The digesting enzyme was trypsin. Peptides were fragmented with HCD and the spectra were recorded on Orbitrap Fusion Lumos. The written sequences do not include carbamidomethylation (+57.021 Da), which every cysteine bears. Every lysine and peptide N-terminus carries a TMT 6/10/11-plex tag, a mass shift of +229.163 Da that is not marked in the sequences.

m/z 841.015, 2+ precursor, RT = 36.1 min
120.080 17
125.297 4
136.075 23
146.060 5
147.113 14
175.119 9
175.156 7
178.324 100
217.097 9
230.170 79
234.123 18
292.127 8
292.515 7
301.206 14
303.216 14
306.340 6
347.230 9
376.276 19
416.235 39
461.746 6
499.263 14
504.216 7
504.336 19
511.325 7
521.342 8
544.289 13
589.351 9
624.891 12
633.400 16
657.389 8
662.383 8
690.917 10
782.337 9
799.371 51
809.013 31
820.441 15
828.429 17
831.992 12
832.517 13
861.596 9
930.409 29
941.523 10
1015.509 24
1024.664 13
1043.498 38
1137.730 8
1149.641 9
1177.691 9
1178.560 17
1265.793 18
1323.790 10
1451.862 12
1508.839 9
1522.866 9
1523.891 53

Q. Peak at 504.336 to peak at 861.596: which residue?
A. The difference is 357.260, which corresponds to lysine (K) with a TMT 6/10/11-plex tag, residue mass 357.258.

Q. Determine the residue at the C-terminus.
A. It is lysine (K).

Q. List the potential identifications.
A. ADQLYKQK
Estimated confidence: 99%

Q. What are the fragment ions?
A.
mz,ion
136.075,imm(Y)
230.170,whole tag
301.206,b1
376.276,y1
416.235,b2
504.336,y2
544.289,b3
589.351,b6++
624.891,y6-NH3++
633.400,y6++
657.389,b4
690.917,y7++
820.441,b5
832.517,precursor-NH3++
861.596,y3
1024.664,y4
1137.730,y5
1177.691,b6
1265.793,y6

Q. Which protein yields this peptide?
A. Pyruvate dehydrogenase E1 component subunit alpha, somatic form, mitochondrial (PDHA1, P08559), residues 78 to 85; it is shared, with other genes numbering 1.

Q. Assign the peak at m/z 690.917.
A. Peak m/z 690.917 -> y7++: the last 7 residues (DQLYKQK), charge 2+.